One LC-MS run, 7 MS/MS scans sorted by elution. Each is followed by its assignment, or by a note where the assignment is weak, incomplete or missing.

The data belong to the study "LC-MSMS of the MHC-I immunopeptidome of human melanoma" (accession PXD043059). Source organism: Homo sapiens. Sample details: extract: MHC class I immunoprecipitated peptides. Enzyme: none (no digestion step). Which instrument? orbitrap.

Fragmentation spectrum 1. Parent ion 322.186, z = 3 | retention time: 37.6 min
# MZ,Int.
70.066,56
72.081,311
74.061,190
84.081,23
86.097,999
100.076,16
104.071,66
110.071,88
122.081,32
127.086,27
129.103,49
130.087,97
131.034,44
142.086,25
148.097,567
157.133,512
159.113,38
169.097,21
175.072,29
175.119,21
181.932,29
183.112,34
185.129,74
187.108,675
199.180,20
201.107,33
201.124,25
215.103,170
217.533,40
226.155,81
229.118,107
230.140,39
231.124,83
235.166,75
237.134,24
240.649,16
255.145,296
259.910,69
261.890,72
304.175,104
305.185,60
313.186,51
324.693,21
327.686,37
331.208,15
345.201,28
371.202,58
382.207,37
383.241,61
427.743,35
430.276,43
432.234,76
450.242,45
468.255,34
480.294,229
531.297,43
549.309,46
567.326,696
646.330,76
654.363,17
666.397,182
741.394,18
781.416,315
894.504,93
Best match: unassigned

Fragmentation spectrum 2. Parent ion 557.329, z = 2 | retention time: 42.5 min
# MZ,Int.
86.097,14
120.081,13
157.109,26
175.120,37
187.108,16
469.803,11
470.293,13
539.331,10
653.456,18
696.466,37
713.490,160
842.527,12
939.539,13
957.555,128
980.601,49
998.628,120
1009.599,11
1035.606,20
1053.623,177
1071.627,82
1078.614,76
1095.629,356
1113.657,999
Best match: none found

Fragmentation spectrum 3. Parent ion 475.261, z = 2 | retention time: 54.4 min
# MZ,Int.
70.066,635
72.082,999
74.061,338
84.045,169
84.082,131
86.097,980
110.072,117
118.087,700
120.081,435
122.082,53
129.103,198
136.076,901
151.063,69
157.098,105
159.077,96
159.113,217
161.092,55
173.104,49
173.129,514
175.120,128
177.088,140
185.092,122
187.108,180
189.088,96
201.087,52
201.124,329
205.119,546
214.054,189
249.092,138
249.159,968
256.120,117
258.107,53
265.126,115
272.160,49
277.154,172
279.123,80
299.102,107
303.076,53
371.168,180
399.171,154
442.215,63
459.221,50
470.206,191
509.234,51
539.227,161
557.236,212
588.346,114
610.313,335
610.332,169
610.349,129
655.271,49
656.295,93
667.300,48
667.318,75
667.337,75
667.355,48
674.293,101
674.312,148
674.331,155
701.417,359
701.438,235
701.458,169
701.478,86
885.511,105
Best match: no confident match

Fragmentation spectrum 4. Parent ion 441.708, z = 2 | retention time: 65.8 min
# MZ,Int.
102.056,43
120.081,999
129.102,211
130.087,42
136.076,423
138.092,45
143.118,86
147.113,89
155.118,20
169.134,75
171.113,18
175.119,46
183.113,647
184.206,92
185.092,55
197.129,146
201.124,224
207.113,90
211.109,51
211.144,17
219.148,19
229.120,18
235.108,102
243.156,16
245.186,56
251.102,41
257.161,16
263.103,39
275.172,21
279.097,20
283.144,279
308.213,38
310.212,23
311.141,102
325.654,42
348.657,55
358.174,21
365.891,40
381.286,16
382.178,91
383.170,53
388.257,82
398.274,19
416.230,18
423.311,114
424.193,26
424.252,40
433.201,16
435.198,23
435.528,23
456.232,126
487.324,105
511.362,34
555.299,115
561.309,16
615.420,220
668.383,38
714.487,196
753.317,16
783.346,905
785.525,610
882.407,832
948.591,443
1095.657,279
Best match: unassigned
Part of the spectrum fits: EVFYAVKVLQK, charge 3, m/z 441.93; its peaks: 147.11 y1, 229.12 b2, 275.17 y2, 388.26 y3, 487.32 y4, 615.42 y5, 714.49 y6, 785.53 y7, 948.59 y8, 1095.66 y9

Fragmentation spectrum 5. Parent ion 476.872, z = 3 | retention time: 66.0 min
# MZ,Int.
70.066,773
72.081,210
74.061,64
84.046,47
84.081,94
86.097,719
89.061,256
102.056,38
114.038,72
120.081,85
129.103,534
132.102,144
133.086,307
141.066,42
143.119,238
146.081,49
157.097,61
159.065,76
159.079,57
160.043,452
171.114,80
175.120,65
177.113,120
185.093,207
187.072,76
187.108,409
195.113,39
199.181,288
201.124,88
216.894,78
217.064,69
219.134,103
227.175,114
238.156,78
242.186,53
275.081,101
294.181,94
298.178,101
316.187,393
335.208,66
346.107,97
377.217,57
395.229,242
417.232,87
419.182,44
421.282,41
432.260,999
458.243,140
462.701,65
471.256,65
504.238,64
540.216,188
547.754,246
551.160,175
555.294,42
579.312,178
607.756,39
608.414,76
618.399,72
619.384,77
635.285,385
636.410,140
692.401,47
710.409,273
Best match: not identified

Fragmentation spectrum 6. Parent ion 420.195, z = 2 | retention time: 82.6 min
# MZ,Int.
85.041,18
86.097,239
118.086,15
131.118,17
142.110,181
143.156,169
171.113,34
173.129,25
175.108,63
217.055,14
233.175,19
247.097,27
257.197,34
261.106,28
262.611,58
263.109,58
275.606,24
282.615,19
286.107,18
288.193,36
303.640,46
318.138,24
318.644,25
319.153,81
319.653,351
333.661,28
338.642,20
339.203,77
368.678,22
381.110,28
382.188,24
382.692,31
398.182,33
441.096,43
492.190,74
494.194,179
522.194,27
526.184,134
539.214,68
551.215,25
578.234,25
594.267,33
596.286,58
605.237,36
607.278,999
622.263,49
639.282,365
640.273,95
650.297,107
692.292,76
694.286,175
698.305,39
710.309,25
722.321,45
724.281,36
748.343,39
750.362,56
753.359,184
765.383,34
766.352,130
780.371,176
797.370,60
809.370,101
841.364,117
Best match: no peptide assigned

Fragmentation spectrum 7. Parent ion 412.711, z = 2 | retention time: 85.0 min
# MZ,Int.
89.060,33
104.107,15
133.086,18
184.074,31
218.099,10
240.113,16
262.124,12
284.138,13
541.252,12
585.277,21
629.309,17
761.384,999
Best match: no peptide assigned